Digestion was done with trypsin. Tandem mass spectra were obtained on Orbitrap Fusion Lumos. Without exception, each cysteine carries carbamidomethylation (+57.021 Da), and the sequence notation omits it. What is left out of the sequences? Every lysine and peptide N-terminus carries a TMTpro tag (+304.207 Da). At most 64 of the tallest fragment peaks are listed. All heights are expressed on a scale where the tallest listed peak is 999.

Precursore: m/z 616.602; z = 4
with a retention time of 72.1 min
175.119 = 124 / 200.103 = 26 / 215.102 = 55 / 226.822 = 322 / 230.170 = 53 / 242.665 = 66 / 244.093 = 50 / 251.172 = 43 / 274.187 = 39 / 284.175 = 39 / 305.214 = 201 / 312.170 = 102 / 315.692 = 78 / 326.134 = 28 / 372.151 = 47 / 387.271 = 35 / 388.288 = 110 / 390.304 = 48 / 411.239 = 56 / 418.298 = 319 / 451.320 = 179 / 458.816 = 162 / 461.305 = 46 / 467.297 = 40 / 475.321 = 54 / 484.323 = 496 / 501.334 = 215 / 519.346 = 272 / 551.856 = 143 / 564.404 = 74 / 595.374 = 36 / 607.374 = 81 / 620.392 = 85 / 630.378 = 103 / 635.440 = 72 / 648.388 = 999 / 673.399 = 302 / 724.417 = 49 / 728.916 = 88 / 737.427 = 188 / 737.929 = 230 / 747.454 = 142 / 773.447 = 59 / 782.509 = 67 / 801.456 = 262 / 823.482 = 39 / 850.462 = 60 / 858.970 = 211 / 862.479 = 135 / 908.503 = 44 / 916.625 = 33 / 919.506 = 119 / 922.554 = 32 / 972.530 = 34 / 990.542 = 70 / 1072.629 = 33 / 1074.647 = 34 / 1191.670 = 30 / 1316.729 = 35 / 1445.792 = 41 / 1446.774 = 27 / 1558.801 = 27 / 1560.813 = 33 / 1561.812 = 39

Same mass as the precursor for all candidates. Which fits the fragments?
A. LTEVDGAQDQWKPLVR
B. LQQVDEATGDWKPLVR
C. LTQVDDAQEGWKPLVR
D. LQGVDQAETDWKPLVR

Option A: LTEVDGAQDQWKPLVR. Tally of matched b and y ions: 20 for A, 10 for B, 11 for C and 11 for D.

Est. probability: 99%
Labelled peaks: 175.119 y1; 200.103 internal AQ; 215.102 internal VD; 242.665 y4(2+); 244.093 internal QD; 274.187 y2; 305.214 cleaved tag; 372.151 internal QDQ; 387.271 y3; 390.304 a1; 418.298 b1; 458.816 y5(2+); 467.297 y4-NH3; 484.323 y4; 501.334 b2-H2O; 519.346 b2; 551.856 y6(2+); 607.374 y7-NH3(2+); 620.392 a3; 630.378 b3-H2O; 648.388 b3; 673.399 y8(2+); 728.916 y9-NH3(2+); 737.427 y9(2+); 737.929 y9(2+) M+1; 747.454 b4; 801.456 y11(2+); 850.462 y12-NH3(2+); 858.970 y12(2+); 862.479 b5; 908.503 y13(2+); 916.625 y5; 919.506 b6; 972.530 b7-H2O; 990.542 b7